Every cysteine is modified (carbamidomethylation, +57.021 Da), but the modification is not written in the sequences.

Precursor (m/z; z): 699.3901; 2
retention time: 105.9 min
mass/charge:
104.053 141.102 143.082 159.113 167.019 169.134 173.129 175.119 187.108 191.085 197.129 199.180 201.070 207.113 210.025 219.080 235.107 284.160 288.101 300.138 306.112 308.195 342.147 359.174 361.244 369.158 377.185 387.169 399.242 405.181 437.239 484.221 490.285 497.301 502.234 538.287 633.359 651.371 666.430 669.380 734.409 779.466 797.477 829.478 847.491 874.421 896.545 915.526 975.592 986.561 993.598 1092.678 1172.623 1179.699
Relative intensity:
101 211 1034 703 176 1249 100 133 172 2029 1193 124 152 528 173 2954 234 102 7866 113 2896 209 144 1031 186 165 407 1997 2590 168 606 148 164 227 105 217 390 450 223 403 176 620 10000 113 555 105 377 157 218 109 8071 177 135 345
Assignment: SMSVPVPPLETLK - high
Formula: C63H108N14O19S
Monoisotopic mass: 1396.7636 Da
Error: +1.5 ppm
Cleavages seen: 7 of 12
Protein match: Pyruvate dehydrogenase E1 component (aceE, Q59637)
Location: 463-475
Protein's organism: Pseudomonas aeruginosa
Observed mass: 1396.766 Da
Order taken from the database: S1-M2, P7-L9, T11-K13
Ions assigned:
  104.053 imm M
  159.113 internal-SV-CO
  169.134 internal-VP-CO
  187.108 internal-SV
  191.085 a2
  197.129 internal-VP
  201.070 b2-H2O
  219.080 b2
  284.160 internal-SVP
  288.101 b3-H2O
  306.112 b3
  308.195 internal-PPL
  361.244 y3
  377.185 a4
  387.169 b4-H2O
  399.242 y7(2+)
  405.181 b4
  437.239 internal-PPLE
  484.221 b5-H2O
  490.285 y4
  497.301 y9(2+)
  502.234 b5
  538.287 internal-PPLET
  633.359 internal-PVPPLE
  651.371 internal-PPLETL
  779.466 y7-H2O
  797.477 y7
  896.545 y8
  975.592 y9-H2O
  993.598 y9
  1179.699 y11

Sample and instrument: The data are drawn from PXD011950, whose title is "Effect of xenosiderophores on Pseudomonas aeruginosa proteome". The sample derives from Pseudomonas aeruginosa PAO1. The study asks how Pseudomonas aeruginosa changes its proteome when it senses siderophores made by other microbes (xenosiderophores). PAO1 was grown under iron starvation with or without different xenosiderophores, and cell lysates were analysed by shotgun proteomics in biological triplicates. Recorded for this sample: strain: PAO1; material: cell lysate; medium: iron-starvation medium. Proteolysis was carried out with trypsin. The instrument in this experiment was Q Exactive.